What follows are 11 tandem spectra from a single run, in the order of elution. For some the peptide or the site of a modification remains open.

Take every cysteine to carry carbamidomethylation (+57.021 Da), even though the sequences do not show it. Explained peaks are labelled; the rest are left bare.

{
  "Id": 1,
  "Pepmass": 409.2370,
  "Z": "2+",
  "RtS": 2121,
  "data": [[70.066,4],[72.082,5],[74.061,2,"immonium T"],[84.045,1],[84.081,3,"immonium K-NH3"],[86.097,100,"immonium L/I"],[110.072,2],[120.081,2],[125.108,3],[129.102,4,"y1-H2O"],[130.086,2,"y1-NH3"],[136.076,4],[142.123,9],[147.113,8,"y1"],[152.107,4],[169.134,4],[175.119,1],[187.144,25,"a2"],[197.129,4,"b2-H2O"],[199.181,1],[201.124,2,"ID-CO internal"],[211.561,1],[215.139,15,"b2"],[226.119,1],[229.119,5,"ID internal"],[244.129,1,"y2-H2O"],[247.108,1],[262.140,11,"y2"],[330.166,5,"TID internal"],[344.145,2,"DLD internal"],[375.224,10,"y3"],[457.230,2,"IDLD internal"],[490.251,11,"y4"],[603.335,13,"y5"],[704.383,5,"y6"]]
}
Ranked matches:
1) LTIDLDK (high, 99%)
Bond coverage: 6 of 6 | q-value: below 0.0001 | Observed mass: 816.459 Da | Residues the ladder does not order: none

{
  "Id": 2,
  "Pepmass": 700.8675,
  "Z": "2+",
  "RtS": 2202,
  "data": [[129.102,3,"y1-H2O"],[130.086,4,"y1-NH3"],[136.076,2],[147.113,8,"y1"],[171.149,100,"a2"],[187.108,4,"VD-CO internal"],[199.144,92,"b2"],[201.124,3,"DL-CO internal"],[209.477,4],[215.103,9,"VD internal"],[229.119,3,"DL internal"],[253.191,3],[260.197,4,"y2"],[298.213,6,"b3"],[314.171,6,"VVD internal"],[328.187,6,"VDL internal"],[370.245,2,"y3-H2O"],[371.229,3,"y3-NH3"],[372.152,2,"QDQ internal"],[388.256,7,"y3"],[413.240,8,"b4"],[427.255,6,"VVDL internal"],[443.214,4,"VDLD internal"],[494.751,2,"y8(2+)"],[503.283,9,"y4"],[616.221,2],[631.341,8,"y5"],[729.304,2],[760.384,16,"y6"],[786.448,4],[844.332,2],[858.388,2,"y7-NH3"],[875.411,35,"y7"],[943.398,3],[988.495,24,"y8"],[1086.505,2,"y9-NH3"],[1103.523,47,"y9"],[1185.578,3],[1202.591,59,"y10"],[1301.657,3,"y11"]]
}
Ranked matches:
1) VVVDLDEQDQIK (high, 99%)
Bond coverage: 11 of 11 | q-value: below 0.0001 | Observed mass: 1399.720 Da | Residues the ladder does not order: none

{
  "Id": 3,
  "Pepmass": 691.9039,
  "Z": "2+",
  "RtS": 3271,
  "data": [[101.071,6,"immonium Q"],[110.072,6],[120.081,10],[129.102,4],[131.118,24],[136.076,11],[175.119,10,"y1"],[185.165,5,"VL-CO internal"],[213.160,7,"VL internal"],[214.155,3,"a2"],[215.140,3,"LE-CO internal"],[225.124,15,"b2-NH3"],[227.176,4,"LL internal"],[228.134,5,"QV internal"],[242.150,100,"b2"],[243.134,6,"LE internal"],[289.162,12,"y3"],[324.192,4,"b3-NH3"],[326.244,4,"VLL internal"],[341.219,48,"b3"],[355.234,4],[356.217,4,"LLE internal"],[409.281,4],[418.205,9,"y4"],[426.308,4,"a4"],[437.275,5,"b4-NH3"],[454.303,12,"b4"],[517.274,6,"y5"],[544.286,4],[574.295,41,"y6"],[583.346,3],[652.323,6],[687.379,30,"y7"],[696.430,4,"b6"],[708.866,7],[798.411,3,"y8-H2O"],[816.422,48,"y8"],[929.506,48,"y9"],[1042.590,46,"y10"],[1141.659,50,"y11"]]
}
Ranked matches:
1) LQVLLELGVEGGR (high, 99%)
Bond coverage: 10 of 12 | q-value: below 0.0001 | Observed mass: 1381.793 Da | Residues the ladder does not order: L1-Q2

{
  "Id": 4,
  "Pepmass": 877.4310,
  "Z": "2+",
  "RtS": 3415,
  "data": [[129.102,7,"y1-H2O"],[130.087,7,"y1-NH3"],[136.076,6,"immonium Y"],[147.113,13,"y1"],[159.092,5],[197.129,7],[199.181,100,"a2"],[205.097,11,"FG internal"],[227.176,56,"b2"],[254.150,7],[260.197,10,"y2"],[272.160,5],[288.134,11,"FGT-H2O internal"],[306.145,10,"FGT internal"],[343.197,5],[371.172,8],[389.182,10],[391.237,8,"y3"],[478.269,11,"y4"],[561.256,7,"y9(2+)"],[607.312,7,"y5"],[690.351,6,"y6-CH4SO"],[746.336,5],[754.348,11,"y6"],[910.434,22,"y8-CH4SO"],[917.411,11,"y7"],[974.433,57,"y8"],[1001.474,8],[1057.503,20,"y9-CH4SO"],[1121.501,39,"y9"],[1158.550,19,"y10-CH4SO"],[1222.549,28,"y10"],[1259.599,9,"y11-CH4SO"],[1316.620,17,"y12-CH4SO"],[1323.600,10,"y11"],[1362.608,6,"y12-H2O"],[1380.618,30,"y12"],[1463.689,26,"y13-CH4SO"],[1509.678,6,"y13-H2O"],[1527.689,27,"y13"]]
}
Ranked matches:
1) LIFGTTFGYM[+15.9949]ESMLK (high, 99%)
Bond coverage: 13 of 14 | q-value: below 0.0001 | Observed mass: 1752.847 Da | Residues the ladder does not order: none

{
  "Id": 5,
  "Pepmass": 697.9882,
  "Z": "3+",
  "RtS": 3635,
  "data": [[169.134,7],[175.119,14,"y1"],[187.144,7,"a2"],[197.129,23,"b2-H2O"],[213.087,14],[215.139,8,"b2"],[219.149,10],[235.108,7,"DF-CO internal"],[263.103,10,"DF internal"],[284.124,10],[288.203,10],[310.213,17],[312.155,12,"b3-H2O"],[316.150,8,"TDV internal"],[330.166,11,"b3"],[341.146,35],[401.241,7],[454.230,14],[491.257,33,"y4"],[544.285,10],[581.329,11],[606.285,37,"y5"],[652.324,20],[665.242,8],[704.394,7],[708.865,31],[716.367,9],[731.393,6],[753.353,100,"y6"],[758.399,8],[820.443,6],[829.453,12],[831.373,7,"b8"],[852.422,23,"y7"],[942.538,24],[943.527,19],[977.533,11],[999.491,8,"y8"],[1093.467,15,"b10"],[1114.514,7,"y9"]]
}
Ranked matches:
1) LTDVTADDFDFVFDTNTR (high, 99%)
Bond coverage: 10 of 17 | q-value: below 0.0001 | Observed mass: 2090.943 Da | Residues the ladder does not order: L1-T2, V4-D8, T15-T17

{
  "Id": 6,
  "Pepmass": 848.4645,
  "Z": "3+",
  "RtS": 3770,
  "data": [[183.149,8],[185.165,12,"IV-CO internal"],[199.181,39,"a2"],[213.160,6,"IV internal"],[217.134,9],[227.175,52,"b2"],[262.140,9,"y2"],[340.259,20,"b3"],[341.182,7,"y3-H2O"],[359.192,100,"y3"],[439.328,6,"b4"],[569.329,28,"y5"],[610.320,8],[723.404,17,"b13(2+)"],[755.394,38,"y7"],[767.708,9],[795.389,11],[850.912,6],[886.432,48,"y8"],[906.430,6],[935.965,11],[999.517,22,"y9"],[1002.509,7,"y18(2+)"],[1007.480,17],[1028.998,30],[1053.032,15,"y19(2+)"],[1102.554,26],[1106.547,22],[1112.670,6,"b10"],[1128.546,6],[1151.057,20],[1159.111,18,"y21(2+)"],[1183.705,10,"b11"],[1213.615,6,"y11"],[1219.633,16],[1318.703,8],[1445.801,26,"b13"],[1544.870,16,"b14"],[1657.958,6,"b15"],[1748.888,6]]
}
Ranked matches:
1) LLIVTTDRLSAFDVIMGEPIPDK (high, 99%)
Bond coverage: 14 of 22 | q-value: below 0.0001 | Observed mass: 2542.372 Da | Residues the ladder does not order: T6-S10, G17-E18, P19-I20, D22-K23

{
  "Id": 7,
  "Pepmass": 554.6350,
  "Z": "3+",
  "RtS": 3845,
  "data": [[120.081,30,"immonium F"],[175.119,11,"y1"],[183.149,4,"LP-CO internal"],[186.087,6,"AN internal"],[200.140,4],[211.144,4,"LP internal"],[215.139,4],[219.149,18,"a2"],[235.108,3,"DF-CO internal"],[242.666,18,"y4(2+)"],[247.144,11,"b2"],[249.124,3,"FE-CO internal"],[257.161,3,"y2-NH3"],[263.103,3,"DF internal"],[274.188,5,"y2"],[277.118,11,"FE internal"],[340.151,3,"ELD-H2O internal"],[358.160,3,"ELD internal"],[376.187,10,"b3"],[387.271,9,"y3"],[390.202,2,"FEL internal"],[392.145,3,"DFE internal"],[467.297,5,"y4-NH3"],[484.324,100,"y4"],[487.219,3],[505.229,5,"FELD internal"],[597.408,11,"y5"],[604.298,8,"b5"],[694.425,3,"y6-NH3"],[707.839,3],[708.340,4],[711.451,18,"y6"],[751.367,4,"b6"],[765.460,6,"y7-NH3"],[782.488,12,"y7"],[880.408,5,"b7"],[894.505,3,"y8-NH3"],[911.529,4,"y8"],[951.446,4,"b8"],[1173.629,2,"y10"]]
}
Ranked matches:
1) VFELDFEANLPIVR (high, 99%)
Bond coverage: 12 of 13 | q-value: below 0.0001 | Observed mass: 1660.883 Da | Residues the ladder does not order: V1-F2

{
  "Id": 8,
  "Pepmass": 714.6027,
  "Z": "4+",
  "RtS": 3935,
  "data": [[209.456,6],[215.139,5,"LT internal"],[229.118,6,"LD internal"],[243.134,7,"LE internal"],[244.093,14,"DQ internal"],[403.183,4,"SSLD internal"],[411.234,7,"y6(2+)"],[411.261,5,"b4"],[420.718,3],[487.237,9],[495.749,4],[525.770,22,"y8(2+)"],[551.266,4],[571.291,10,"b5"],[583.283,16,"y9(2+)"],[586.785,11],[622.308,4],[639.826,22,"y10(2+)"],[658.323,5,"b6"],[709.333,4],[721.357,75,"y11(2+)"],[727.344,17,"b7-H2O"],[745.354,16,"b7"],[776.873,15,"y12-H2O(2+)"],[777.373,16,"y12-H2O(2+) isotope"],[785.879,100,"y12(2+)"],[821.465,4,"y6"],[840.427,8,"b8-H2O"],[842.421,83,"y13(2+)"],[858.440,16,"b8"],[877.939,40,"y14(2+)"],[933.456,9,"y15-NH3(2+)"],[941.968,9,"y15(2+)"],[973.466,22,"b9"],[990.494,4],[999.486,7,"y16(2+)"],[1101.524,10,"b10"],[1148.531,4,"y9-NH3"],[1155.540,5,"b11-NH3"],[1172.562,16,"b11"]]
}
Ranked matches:
1) IPTVCSSLDQALEYLDNDREFLTR (low, 50%)
2) PITVCSSLDQALEYLDNDREFLTR (low, 45%)
Observed mass: 2854.382 Da

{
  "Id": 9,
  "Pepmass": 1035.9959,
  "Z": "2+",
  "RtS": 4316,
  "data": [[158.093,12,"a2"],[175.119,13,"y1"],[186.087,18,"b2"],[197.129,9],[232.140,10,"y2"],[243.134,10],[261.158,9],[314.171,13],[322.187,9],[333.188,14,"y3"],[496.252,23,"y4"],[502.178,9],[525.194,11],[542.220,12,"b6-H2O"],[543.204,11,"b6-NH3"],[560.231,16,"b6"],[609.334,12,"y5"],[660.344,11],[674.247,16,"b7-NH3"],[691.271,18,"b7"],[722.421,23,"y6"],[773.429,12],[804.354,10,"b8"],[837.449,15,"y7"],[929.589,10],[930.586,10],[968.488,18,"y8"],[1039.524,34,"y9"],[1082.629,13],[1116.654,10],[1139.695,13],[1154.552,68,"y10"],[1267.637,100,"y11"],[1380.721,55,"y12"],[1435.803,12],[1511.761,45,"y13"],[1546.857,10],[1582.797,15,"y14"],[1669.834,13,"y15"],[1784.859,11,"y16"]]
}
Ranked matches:
1) NATDSAMIIDAMDLLYTGR (high, 99%)
Bond coverage: 17 of 18 | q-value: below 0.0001 | Observed mass: 2069.977 Da | Residues the ladder does not order: N1-A2

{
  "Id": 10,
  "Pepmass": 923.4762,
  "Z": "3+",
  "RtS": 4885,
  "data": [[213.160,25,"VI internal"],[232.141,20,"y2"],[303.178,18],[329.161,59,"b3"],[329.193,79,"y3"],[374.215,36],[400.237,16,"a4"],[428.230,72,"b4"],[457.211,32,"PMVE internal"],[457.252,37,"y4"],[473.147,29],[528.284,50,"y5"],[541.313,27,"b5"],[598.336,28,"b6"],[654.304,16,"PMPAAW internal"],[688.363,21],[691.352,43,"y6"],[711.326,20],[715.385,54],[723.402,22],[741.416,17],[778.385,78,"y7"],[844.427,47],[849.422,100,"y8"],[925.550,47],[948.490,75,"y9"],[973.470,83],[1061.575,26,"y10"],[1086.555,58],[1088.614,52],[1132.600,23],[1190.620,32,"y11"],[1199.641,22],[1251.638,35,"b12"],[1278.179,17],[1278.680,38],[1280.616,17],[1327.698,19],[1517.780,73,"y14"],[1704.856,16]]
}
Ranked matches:
1) AAWVIGPMPAAWPMVEIVASYAQPGR (high, 99%)
Bond coverage: 15 of 25 | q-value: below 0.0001 | Observed mass: 2767.407 Da | Residues the ladder does not order: A1-W3, P7-W12, P13-V15, G25-R26

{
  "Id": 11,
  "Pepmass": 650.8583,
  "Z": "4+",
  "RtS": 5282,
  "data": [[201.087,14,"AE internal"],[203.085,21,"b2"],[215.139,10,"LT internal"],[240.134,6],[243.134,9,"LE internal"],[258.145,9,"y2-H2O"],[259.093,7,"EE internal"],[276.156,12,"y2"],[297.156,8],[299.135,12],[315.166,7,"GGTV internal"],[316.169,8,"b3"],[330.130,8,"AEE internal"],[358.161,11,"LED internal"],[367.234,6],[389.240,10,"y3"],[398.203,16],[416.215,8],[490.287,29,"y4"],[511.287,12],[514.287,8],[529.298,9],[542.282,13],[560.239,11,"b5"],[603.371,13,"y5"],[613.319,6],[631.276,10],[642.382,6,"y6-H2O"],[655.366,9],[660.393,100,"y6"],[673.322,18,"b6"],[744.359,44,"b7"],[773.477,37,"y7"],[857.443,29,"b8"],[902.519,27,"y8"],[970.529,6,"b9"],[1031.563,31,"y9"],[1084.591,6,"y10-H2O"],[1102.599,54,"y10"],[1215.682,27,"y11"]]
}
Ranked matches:
1) AMLEDIAILTGGTVIAEEIGLTLEK (high, 99%)
Bond coverage: 17 of 24 | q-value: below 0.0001 | Observed mass: 2599.404 Da | Residues the ladder does not order: A1-M2, E4-D5, T10-V14, E24-K25

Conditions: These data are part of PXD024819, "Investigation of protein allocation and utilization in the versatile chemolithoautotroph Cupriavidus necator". Biological source: Cupriavidus necator H16. The study asks how the chemolithoautotroph Cupriavidus necator H16 allocates its proteome across growth conditions. Cells were grown in chemostats limited by fructose, formate, succinate or ammonium, with the dilution (growth) rate raised stepwise from 0.05 to 0.25 per hour. Steady-state proteomes were quantified label-free and used to constrain a resource balance analysis model. Bead-beating lysis in urea/TEAB, DTT reduction, chloroacetamide alkylation, Lys-C and trypsin digestion, SPE cleanup; nanoLC C18 (50 cm) 90 min gradient on Q Exactive HF, data-dependent top-8 acquisition, label-free. Conditions of this sample: strain: H16 (DSM 428); genome: GCA_000009285.2; material: whole cells; setting: chemostat steady state; medium: minimal medium, ammonium limitation (fructose carbon source); dilution rate: 0.25 per hour. The digest was prepared with trypsin. Instrument used: Q Exactive HF. Fragmentation used: HCD.